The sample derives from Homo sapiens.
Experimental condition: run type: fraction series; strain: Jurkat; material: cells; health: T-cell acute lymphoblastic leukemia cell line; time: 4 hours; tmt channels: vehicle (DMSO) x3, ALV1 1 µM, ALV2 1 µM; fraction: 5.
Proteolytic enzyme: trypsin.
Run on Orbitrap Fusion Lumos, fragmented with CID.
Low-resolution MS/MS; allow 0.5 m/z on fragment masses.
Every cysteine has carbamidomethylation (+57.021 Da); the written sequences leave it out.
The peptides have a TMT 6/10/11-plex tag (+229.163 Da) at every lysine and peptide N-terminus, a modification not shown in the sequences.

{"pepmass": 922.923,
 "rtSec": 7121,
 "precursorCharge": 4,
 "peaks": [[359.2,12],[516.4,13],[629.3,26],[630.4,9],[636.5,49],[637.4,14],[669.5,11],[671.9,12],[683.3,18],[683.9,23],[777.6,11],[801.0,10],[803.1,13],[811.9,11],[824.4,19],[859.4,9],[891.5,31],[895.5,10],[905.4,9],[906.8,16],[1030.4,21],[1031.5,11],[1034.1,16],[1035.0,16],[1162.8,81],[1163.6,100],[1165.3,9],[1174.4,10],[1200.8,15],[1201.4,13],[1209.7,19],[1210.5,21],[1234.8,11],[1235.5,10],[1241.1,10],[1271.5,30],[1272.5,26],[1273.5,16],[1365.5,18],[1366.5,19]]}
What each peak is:
359.2 → y3 +PSR
1030.4 → y9
1271.5 → y12 +PGS
636.5 → y12^2
671.9 → y13^2 +A
891.5 → y18^2
1034.1 → y21^2 +PGM
1162.8 → y23^2 +PC
1234.8 → y25^2 +GS
629.3 → b4
1365.5 → b12
683.3 → b12^2
811.9 → b14^2 +PC
1209.7 → b23^2
1174.4 → y11 or b22^2
630.4 → b4 iso1
1031.5 → y9 iso1
1272.5 → y12 iso1
1366.5 → b12 iso1
Candidate sequences:
  SQALSSSSDEGSPCPGMGGPLDAPGSPLACTEPSR (90%)
Formula: C147[13C]4H243N42[15N]O58S3; Theoretical neutral mass: 3687.6654 Da; Explained intensity: 54%; Source protein: GAS2-like protein 1 (GAS2L1, Q99501); Position in protein: 595-629; Species: Homo sapiens; Order not shown by the fragments: S1-L4, S5-E10, G11-S12, P13-C14, P15-M17, G18-D22, P24-S26, P27-E32, P33-R35